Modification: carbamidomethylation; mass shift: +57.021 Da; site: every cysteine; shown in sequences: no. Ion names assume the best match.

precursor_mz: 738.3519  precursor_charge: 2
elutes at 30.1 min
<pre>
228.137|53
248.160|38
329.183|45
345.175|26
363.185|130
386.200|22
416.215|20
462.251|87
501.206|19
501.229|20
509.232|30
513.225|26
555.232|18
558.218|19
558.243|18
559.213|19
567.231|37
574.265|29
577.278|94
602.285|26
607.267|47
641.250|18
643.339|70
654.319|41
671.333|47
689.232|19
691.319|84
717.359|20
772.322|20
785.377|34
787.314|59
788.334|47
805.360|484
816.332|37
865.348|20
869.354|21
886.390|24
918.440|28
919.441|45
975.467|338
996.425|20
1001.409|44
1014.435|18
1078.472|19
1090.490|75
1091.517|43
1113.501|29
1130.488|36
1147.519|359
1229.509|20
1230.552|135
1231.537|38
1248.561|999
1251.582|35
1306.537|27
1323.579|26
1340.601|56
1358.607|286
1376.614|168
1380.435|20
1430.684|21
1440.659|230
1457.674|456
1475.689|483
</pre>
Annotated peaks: 248.160: y2; 363.185: y3; 462.251: y4; 577.278: y5; 691.319: y6; 805.360: y7; 918.440: y8; 975.467: y9; 1090.490: y10; 1147.519: y11; 574.265: y11++; 1248.561: y12; 1376.614: y13; 228.137: b2; 329.183: b3; 386.200: b4; 501.229: b5; 558.243: b6; 671.333: b7; 785.377: b8; 1014.435: b10; 1113.501: b11; 345.175: y3-H2O; 788.334: y7-NH3; 1130.488: y11-NH3; 1230.552: y12-H2O; 1231.537: y12-NH3; 1358.607: y13-H2O; 654.319: b7-NH3; 996.425: b10-H2O; 643.339: a7; 1475.689: precursor
First choice: VQTGDGINNDVDTK, probability 99%
Mods: none
Molecular formula: C59H98N18O26
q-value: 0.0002
Source protein: Uncharacterized protein YbgS (ybgS, P0AAV6)
Residues: 107-120

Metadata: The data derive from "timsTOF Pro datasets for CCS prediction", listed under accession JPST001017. Source species: Escherichia coli. The sample: run type: fraction series; extract: tryptic digest, SCX StageTip fractionation; fraction: SCX fraction 2. Protein digestion was performed with trypsin. The instrument used was timsTOF Pro.